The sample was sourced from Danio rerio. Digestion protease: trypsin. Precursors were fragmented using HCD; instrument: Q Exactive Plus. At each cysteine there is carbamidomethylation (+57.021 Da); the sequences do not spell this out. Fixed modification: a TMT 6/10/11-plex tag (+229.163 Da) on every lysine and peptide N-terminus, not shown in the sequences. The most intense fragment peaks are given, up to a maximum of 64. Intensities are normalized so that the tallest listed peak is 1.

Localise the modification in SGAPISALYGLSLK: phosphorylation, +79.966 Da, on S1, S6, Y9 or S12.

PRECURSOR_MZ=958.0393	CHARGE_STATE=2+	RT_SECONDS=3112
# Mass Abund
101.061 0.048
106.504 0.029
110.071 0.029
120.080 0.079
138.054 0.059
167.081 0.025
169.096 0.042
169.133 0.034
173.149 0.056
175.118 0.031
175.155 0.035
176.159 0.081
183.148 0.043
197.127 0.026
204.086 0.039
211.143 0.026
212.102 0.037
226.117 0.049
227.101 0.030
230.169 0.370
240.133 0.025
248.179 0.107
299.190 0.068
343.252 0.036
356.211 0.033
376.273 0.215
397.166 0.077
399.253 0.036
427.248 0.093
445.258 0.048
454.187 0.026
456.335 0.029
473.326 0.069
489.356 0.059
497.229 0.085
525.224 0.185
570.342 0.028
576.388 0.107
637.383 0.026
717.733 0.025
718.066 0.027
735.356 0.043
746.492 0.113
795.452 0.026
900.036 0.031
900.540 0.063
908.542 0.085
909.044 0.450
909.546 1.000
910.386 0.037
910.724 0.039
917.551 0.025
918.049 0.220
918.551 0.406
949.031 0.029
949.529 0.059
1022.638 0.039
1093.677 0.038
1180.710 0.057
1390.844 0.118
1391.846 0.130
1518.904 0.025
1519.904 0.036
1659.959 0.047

S1 is the modified position, so the peptide reads S(+79.97)GAPISALYGLSLK. ion(s): b1+ at 397.166, b3+ at 525.224 and y11+ at 1390.844 | fits: S1 | does not fit: S6. Supporting ion data: b3+ at 525.224, y6+ at 909.546 and y11+ at 1390.844. Fit: S1, not Y9. The observation of b3+ at 525.224, y6+ at 909.546 and y11+ at 1390.844 is consistent with S1 and inconsistent with S12.

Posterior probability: 0.99
Marked peaks: {"y1+": 376.273, "y2+": 489.356, "y3+": 576.388, "y5+": 746.492, "y6+": 909.546, "y7+": 1022.638, "y8+": 1093.677, "y9+": 1180.710, "y11+": 1390.844, "y13+": 1518.904, "b1+": 397.166, "b2+": 454.187, "b3+": 525.224, "b5+": 735.356, "b2-H3PO4+": 356.211, "b3-H3PO4+": 427.248, "b5-H3PO4+": 637.383, "b7-H3PO4+": 795.452, "b8-H3PO4+": 908.542, "a3+": 497.229, "prec-H3PO4++": 909.044, "prec-H2O++": 949.031, "internal-AP": 169.096, "internal-PI-CO": 183.148, "internal-PI": 211.143, "internal-GAP": 226.117, "cleaved tag": 230.169, "prec-H2O++ iso1": 949.529, "y11+ iso1": 1391.846, "y13+ iso1": 1519.904}